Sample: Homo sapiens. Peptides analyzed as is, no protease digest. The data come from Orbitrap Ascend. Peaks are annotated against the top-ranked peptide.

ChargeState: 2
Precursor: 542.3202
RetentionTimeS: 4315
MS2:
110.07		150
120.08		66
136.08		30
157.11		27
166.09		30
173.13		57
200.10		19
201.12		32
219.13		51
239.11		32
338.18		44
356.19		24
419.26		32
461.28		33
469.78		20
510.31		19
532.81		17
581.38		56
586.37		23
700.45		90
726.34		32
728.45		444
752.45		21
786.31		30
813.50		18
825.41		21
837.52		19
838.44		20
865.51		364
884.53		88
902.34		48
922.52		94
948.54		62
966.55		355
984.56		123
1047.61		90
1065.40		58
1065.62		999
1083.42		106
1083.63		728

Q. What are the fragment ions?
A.
219.13 → y2 +TV
356.19 → y3 +H
581.38 → b5
728.45 → b6 +F
865.51 → b7 +H
966.55 → b8 +T
201.12 → y2-H2O
338.18 → y3-H2O
948.54 → b8-H2O
700.45 → a6
1083.63 → parent
110.07 → imm H
120.08 → imm F

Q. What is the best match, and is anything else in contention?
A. RPLTLFHTV (confidence 98%)